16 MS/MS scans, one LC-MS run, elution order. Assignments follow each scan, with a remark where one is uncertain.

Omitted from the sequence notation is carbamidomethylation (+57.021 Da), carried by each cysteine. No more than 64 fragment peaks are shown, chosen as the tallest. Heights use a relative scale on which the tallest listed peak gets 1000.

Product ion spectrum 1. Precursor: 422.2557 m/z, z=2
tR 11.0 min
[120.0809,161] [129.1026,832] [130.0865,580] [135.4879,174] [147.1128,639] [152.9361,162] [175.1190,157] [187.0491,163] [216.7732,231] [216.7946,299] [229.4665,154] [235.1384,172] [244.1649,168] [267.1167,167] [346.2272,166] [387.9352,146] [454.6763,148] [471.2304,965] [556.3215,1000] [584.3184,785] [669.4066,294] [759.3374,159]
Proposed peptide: unassigned
Measured neutral mass: 842.497 Da

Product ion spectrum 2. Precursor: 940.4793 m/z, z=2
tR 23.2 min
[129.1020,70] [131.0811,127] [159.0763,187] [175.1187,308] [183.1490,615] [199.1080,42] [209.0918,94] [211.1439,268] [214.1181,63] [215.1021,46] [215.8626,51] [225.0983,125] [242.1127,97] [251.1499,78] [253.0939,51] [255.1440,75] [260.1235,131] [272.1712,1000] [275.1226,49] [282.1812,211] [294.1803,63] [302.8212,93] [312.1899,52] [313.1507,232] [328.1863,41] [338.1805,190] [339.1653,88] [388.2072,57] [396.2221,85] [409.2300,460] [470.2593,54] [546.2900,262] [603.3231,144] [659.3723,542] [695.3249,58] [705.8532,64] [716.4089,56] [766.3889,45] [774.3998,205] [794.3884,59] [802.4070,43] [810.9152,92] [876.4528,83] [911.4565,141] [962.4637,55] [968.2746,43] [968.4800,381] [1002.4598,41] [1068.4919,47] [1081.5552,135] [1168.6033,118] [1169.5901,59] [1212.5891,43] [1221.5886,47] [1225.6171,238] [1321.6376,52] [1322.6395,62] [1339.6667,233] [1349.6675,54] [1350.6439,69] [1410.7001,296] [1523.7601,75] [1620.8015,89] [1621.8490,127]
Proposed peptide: unknown
Measured neutral mass: 1878.944 Da

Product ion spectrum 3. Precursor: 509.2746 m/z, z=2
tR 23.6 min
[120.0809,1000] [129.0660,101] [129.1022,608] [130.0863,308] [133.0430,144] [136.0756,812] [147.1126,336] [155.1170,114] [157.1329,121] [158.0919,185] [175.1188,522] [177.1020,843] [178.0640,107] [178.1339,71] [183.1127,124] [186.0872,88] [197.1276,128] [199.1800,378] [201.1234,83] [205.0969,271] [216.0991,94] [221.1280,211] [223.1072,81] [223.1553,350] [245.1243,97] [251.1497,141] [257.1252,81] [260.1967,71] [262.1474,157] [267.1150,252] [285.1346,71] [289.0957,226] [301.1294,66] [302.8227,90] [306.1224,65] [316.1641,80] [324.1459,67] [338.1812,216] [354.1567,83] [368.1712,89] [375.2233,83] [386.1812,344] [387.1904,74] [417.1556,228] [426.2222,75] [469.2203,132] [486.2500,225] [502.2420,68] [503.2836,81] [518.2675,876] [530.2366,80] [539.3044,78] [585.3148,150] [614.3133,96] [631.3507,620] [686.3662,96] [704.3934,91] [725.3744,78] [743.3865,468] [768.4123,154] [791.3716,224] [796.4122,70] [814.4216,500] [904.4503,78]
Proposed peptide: IICQQLDK
Probability correct: 95%
Calculated monoisotopic mass: 1016.5325 Da
Bond coverage: 5 of 7
Protein match: Phosphotransferase RcsD (rsbA, B4EZ26)
Measured neutral mass: 1016.535 Da
Order not fixed by the main ion series: C3-Q4, L6-D7
Peak annotations:
[120.0809,1000](none) [129.0660,101](none) [129.1022,608](y1-18) [130.0863,308](y1-17) [133.0430,144](C(cam) immonium) [136.0756,812](none) [147.1126,336](y1) [155.1170,114](none) [157.1329,121](none) [158.0919,185](none) [175.1188,522](none) [177.1020,843](none) [178.0640,107](none) [178.1339,71](none) [183.1127,124](none) [186.0872,88](none) [197.1276,128](none) [199.1800,378](a2) [201.1234,83](none) [205.0969,271](none) [216.0991,94](none) [221.1280,211](none) [223.1072,81](none) [223.1553,350](none) [245.1243,97](none) [251.1497,141](none) [257.1252,81](none) [260.1967,71](none) [262.1474,157](none) [267.1150,252](none) [285.1346,71](none) [289.0957,226](none) [301.1294,66](none) [302.8227,90](none) [306.1224,65](none) [316.1641,80](none) [324.1459,67](none) [338.1812,216](none) [354.1567,83](none) [368.1712,89](none) [375.2233,83](y3) [386.1812,344](none) [387.1904,74](none) [417.1556,228](none) [426.2222,75](none) [469.2203,132](none) [486.2500,225](y4-17) [502.2420,68](none) [503.2836,81](y4) [518.2675,876](none) [530.2366,80](none) [539.3044,78](none) [585.3148,150](none) [614.3133,96](y5-17) [631.3507,620](none) [686.3662,96](none) [704.3934,91](none) [725.3744,78](none) [743.3865,468](none) [768.4123,154](none) [791.3716,224](y6) [796.4122,70](none) [814.4216,500](none) [904.4503,78](y7)
Further peaks fit a co-eluting peptide: TFHIGGAASR [z=2] - y1 (175.1188); b3 (386.1812); y6 (518.2675); y7 (631.3507); y8 (768.4123)

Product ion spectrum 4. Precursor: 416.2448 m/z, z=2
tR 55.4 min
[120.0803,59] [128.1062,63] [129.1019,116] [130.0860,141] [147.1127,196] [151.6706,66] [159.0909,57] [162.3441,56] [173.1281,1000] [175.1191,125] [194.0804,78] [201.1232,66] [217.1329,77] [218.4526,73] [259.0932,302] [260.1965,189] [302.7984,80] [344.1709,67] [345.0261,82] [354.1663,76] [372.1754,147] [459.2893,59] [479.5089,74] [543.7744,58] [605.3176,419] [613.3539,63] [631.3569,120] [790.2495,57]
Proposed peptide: SLEELIK
Probability correct: 45%
Measured neutral mass: 830.475 Da
Peak annotations:
[120.0803,59](none) [128.1062,63](none) [129.1019,116](y1-18) [130.0860,141](y1-17) [147.1127,196](y1) [151.6706,66](none) [159.0909,57](none) [162.3441,56](none) [173.1281,1000](a2) [175.1191,125](none) [194.0804,78](none) [201.1232,66](b2) [217.1329,77](none) [218.4526,73](none) [259.0932,302](int. EE) [260.1965,189](y2) [302.7984,80](none) [344.1709,67](none) [345.0261,82](none) [354.1663,76](int. LEE-18) [372.1754,147](int. LEE) [459.2893,59](none) [479.5089,74](none) [543.7744,58](none) [605.3176,419](none) [613.3539,63](y5-18) [631.3569,120](y5) [790.2495,57](none)

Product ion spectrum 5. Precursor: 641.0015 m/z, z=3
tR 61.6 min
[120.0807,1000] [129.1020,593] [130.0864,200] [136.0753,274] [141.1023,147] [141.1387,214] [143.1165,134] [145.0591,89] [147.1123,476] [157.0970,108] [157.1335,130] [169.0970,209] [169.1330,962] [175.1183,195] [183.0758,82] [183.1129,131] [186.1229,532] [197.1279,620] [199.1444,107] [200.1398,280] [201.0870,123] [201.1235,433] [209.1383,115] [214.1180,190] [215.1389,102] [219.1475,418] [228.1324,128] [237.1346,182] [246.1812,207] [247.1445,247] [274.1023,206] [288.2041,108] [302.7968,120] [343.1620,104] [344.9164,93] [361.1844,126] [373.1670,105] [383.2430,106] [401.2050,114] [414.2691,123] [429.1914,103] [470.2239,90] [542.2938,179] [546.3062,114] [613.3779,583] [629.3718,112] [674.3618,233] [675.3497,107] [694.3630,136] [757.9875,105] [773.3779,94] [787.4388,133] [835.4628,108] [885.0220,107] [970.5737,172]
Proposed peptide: none found
Measured neutral mass: 1919.983 Da

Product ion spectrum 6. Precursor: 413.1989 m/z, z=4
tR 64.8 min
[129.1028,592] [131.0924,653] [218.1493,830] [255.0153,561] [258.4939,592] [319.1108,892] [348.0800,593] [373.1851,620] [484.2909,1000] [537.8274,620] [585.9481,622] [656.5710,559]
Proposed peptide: no confident match
Measured neutral mass: 1648.766 Da

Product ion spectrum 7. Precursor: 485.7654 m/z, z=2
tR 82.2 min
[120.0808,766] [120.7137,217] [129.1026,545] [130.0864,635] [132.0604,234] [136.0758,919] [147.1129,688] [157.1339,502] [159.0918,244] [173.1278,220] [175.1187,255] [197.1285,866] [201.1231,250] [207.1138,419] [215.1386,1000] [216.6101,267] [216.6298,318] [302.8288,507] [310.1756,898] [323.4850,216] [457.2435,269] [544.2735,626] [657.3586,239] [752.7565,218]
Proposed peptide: ELALSFYK
Probability correct: 95%
Calculated monoisotopic mass: 969.5171 Da
Bond coverage: 5 of 7
Protein match: Fatty acid metabolism regulator protein (fadR, B4EXU3)
Measured neutral mass: 969.516 Da
Order not fixed by the main ion series: E1-A3
Peak annotations:
[120.0808,766](F immonium) [120.7137,217](none) [129.1026,545](y1-18) [130.0864,635](y1-17) [132.0604,234](none) [136.0758,919](Y immonium) [147.1129,688](y1) [157.1339,502](none) [159.0918,244](none) [173.1278,220](int. LS-28) [175.1187,255](none) [197.1285,866](none) [201.1231,250](int. LS) [207.1138,419](none) [215.1386,1000](a2) [216.6101,267](none) [216.6298,318](none) [302.8288,507](none) [310.1756,898](y2) [323.4850,216](none) [457.2435,269](y3) [544.2735,626](y4) [657.3586,239](y5) [752.7565,218](none)

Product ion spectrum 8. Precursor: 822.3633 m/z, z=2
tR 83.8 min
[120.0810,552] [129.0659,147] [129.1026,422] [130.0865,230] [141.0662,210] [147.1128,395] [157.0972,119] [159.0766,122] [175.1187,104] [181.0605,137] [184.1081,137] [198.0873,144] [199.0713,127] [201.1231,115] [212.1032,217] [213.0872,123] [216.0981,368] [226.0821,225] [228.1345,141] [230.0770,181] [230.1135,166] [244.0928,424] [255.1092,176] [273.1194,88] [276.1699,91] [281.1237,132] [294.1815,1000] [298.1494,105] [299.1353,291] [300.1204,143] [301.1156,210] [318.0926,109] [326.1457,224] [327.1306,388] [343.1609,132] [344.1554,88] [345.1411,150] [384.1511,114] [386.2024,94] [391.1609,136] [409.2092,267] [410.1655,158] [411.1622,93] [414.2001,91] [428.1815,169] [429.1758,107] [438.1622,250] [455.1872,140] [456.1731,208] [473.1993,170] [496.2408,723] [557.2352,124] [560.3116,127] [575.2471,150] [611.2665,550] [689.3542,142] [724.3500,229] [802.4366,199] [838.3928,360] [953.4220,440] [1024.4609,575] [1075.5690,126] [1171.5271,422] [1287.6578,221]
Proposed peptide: not identified
Measured neutral mass: 1642.712 Da

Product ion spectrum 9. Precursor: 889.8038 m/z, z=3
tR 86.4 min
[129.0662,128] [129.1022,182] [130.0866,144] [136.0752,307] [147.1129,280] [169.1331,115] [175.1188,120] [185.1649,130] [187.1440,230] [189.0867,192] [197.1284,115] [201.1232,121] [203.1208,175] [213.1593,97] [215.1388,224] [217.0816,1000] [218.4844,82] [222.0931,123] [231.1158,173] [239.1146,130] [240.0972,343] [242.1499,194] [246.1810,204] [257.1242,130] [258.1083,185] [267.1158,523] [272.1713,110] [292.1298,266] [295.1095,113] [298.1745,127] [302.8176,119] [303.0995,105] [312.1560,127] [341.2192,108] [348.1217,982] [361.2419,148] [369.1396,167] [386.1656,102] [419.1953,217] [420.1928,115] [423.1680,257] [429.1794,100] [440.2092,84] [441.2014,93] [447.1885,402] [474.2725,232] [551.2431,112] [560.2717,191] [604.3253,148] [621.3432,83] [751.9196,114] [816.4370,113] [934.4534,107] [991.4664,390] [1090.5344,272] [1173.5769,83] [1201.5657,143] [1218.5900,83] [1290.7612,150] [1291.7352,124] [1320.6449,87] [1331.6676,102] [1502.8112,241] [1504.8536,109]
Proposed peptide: no peptide assigned
Measured neutral mass: 2666.390 Da

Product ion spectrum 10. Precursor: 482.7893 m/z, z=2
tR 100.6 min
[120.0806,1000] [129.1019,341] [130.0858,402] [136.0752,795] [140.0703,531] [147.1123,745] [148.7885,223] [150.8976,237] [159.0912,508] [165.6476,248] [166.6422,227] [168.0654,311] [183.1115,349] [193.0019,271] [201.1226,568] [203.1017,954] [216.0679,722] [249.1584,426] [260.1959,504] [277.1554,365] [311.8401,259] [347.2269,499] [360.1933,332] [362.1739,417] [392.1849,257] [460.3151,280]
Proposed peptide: unidentified
Measured neutral mass: 963.564 Da

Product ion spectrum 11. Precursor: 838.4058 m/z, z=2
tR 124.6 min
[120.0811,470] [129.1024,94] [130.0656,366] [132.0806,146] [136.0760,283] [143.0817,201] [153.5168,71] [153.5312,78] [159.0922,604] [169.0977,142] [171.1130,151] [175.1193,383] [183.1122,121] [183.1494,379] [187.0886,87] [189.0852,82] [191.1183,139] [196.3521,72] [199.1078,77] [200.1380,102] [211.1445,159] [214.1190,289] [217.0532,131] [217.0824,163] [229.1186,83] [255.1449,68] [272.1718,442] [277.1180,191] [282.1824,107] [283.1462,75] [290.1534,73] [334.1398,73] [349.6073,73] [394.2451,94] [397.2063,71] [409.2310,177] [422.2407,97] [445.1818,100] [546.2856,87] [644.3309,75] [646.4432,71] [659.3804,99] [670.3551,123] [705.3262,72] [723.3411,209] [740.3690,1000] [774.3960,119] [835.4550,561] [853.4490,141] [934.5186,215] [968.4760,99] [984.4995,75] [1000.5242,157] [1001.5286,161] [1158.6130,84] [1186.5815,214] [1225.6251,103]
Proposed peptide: no peptide assigned
Measured neutral mass: 1674.797 Da

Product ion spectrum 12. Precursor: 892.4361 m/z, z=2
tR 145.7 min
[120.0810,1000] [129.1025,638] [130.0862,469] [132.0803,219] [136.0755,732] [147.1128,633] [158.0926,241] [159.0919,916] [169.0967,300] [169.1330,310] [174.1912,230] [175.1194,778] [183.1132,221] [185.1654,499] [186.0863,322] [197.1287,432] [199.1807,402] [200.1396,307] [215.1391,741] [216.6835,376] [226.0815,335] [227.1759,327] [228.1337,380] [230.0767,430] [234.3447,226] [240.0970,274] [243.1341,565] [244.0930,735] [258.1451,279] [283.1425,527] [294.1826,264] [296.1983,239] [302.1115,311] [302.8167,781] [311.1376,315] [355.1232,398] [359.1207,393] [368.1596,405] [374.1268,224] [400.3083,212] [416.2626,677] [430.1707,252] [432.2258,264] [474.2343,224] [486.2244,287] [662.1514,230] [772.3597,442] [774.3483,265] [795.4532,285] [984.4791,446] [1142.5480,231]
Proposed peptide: no reliable match
Measured neutral mass: 1782.858 Da

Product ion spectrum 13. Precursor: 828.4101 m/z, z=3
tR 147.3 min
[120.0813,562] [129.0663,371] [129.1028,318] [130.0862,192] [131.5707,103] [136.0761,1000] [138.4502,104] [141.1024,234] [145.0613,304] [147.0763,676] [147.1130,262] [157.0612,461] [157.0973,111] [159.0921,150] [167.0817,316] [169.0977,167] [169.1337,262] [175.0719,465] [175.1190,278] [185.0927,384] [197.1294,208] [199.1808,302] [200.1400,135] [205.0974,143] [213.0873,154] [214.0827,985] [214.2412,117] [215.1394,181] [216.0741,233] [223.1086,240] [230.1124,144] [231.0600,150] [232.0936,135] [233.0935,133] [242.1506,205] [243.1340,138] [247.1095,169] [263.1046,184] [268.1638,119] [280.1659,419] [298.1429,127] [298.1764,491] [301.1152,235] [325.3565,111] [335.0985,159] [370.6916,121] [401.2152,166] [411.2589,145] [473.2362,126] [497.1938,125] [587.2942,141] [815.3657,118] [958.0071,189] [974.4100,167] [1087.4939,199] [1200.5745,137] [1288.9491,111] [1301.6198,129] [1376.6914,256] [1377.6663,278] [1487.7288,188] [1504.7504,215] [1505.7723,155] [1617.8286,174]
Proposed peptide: none found
Measured neutral mass: 2482.208 Da

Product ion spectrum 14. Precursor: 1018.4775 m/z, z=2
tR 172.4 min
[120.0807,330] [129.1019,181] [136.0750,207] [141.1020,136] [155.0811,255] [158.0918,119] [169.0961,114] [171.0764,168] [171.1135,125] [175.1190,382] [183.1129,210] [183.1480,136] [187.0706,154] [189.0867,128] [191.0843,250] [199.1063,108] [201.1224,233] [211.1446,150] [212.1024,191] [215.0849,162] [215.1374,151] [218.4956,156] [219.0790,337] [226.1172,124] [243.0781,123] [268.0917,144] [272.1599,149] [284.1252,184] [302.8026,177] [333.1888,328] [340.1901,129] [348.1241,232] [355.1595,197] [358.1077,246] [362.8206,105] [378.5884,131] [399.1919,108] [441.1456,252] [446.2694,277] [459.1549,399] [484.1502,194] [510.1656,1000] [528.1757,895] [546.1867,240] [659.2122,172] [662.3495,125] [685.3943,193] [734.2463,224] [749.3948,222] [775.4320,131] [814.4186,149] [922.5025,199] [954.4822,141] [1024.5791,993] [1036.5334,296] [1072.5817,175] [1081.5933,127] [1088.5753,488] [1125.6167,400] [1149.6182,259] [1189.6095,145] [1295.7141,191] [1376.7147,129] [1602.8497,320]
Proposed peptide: unidentified
Measured neutral mass: 2034.940 Da

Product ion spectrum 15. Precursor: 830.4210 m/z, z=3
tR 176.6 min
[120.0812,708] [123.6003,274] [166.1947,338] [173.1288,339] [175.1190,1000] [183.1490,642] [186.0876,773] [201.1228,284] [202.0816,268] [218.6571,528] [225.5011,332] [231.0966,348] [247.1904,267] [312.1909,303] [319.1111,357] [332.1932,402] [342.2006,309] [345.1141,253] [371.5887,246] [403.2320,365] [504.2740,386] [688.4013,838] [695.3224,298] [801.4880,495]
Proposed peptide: none found
Measured neutral mass: 2488.241 Da

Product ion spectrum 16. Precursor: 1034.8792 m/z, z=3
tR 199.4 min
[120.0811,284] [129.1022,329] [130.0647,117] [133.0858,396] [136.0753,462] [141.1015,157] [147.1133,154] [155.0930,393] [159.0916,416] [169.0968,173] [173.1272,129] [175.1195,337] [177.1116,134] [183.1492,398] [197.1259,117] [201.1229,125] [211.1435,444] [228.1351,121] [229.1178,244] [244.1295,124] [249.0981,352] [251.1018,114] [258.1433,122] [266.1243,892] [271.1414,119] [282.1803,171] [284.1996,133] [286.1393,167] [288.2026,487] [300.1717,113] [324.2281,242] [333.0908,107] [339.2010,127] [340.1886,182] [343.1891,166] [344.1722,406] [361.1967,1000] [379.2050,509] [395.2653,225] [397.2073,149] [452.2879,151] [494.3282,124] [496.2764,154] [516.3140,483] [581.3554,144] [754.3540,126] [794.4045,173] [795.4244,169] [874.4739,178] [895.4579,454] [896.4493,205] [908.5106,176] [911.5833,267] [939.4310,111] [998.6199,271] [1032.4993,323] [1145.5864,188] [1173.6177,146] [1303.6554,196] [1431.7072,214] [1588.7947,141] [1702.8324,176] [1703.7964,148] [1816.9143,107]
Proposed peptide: not identified
Measured neutral mass: 3101.616 Da
Seems to contain ions of: HQLPIEGVVEAIIDGVQSALHTYDVEIR [z=3] - y1 (175.1195); b2 (266.1243); y2 (288.2026); y4 (516.3140); y6 (794.4045); b8 (874.4739); y7 (895.4579); y11 (1303.6554); y15 (1702.8324)

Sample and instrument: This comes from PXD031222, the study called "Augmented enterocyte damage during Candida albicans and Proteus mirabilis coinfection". Organisms in this study: Candida albicans and Proteus mirabilis HI4320. Conditions of this sample: strain: HI4320; medium: KBM cell culture medium; treatment: none (unconditioned medium); time: 5 h. Cleaved with trypsin. The spectra were recorded on Q Exactive HF.